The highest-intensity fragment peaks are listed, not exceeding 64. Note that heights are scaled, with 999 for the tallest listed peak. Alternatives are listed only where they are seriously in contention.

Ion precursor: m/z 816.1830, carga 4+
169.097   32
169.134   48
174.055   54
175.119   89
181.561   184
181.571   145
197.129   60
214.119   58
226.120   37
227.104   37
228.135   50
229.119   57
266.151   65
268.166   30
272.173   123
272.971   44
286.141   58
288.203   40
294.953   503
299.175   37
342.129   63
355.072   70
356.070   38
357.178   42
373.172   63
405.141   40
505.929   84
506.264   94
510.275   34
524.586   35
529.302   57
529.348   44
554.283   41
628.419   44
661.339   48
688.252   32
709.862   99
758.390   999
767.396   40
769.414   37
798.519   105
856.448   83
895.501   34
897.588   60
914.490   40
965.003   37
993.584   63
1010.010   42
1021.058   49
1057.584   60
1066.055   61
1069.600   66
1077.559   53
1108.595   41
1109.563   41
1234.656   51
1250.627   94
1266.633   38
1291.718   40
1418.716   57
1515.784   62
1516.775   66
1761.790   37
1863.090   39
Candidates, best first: {"VNPEDIVLNLSK(ac)DAPVPPAPEGHK(ac)WGEIR": "30%"}
Precursor neutral mass: 3260.703 Da
Annotated peaks:
y1 175.119
b2 214.119
int PPA 266.151
int APV 268.166
y2 288.203
int PED 342.129
int K(ac)DA 357.178
int SK(ac)D 373.172
y13+++ 505.929
y13+++ isotope 506.264
int PEDIV 554.283
y11++ 661.339
y12++ 709.862
y13++ 758.390
b7 767.396
y15++ 856.448
y10 1250.627
y12 1418.716
y13 1515.784
y13 isotope 1516.775

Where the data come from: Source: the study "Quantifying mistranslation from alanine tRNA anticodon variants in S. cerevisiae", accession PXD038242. The specimen is from Saccharomyces cerevisiae. The sample: material: cells; medium: medium lacking leucine and uracil. Enzyme used for proteolysis: trypsin. Fragmentation by HCD; spectra measured on Orbitrap Eclipse.